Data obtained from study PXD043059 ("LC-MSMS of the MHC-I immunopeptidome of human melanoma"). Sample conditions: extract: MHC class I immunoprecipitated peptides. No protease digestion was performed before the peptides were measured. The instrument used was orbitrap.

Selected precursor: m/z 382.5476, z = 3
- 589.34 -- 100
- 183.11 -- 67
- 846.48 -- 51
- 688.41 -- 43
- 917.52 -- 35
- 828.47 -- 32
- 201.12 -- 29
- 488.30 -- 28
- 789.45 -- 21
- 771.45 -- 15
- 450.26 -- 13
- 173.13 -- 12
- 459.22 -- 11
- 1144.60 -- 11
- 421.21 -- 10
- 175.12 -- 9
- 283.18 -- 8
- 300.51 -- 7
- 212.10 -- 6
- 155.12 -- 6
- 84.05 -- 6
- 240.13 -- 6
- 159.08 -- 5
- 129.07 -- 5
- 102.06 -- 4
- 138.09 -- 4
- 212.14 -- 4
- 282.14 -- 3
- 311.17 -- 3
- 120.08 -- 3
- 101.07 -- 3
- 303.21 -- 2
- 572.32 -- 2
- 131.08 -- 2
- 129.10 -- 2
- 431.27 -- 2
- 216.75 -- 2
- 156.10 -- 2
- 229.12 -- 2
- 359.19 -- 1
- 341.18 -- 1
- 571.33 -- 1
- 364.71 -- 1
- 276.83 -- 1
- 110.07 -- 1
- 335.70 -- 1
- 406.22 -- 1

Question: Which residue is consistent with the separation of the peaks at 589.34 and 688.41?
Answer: The difference is 99.07, which corresponds to valine (V), residue mass 99.07.

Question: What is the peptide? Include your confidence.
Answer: EVAGTVTGQKR
Certainty: secure, 99%

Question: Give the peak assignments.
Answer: imm(E-H2O) (84.05) | imm(Q) (101.07) | a1 (102.06) | int AG (129.07) | int GT-CO (131.08) | int GT (159.08) | y1 (175.12) | a2 (201.12) | b2 (229.12) | b3-H2O (282.14) | y2 (303.21) | y6-H2O²⁺ (335.70) | int GTVT (359.19) | y3 (431.27) | y9-H2O²⁺ (450.26) | y4 (488.30) | y5-H2O (571.33) | y5-NH3 (572.32) | y5 (589.34) | y6 (688.41) | y7-H2O (771.45) | y8-H2O (828.47) | y8 (846.48) | y9 (917.52)

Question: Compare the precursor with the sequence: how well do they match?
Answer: The calculated m/z equals 382.5473; accordingly, the error equals +0.8 ppm.

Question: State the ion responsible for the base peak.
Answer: The peak at m/z 589.34 comes from y5, that is, the last 5 residues (TGQKR), charge 1+.

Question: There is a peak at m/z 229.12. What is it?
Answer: The ion at m/z 229.12 is b2, corresponding to the first 2 residues (EV), charge 1+.

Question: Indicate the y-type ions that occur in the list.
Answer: y1, y2, y3, y4, y5, y6, y8 and y9.